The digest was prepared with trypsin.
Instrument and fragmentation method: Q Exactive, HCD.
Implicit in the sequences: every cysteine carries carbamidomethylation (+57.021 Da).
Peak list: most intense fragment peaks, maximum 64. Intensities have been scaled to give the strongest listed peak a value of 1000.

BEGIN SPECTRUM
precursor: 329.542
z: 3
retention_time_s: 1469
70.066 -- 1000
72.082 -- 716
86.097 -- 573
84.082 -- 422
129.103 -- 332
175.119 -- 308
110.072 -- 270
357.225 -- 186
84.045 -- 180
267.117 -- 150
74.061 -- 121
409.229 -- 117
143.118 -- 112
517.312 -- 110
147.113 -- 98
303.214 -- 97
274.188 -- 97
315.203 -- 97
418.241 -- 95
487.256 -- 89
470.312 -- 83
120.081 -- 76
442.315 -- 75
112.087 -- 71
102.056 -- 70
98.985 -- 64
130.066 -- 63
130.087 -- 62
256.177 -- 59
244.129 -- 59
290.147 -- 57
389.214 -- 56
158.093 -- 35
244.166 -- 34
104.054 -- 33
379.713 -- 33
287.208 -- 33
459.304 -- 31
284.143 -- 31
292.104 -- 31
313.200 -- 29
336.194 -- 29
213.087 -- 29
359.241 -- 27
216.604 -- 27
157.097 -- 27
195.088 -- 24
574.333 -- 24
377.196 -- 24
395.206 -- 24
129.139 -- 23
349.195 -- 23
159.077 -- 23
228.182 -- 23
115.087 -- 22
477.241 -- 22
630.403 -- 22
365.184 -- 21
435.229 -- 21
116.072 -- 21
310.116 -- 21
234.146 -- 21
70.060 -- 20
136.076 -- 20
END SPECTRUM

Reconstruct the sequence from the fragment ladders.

The precursor at m/z 329.542, charge 3+, has a neutral mass of 985.604 Da.

y ladder as read from the C-terminus, with water plus a proton (19.018) as the base:
y1 147.113: +128.095 = K
y2 303.214: +156.101 = R
y3 418.241: +115.027 = D
y4 517.312: +99.071 = V
y5 630.403: +113.091 = L/I
MH+ - last y ion: 356.21 = residues not identified by this step

b ions read from the N-terminal end; the starting point is a proton (1.007):
b2 256.177: +255.170 = tentatively R + V, order unknown
b3 357.225: +101.048 = T
b4 470.312: +113.087 = L/I

These steps get as far as [255.170 Da]TLVDRK, leaving the gaps open. Each L may be isoleucine.

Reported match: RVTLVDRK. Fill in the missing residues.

255.170: RV, 255.170 by calculation
The whole peptide comes to 985.603 Da, against 985.604 measured.

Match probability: 90%
Explained peaks:
ion	m/z
immonium V	72.082
immonium L/I	86.097
immonium K-NH3	84.082
y1-H2O	129.103
b3	357.225
y1++	74.061
y4	517.312
y1	147.113
y2	303.214
y3	418.241
b4	470.312
b2-NH3++	120.081
a4	442.315
immonium R-NH3	112.087
y1-NH3	130.087
b2	256.177
a2	228.182
y5	630.403